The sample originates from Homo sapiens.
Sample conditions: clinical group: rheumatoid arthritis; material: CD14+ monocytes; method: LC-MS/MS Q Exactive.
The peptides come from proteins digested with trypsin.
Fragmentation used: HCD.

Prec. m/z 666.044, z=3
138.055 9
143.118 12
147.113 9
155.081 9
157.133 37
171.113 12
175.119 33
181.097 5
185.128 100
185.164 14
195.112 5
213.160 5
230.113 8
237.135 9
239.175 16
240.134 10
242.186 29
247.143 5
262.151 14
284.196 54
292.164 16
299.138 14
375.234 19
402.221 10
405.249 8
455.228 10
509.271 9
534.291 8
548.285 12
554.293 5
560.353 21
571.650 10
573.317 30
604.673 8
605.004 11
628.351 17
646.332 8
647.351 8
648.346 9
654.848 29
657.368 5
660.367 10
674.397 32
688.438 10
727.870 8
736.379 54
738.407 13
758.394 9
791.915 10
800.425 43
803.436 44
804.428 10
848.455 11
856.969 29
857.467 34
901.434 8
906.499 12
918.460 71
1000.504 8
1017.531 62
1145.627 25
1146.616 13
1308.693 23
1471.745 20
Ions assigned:
175.119,y1
262.151,y2
375.234,y3
560.353,y5
674.397,y6
803.436,y7
402.221,y7++
918.460,y8
1017.531,y9
509.271,y9++
1145.627,y10
573.317,y10++
1308.693,y11
654.848,y11++
1471.745,y12
736.379,y12++
800.425,y13++
856.969,y14++
571.650,y14+++
906.499,y15++
604.673,y15+++
628.351,y16+++
185.128,b2
284.196,b3
688.438,b6
657.368,y6-NH3
901.434,y8-NH3
1000.504,y9-NH3
646.332,y11-NH3++
727.870,y12-NH3++
791.915,y13-NH3++
848.455,y14-NH3++
157.133,a2
660.367,prec-NH3+++
143.118,internal AV-CO
171.113,internal AV
185.164,internal VL-CO
213.160,internal VL
242.186,internal LK
292.164,internal KY
405.249,internal LKY
455.228,internal KYY
554.293,internal YYKV
605.004,y15+++ 13C
857.467,y14++ 13C
Plausible peptides:
  LAVLKYYKVDENGKISR	0.99
Modifications: none
Chemical formula: C91H150N24O26
Cleavages seen: 15 of 16
Neutral mass: 1995.110 Da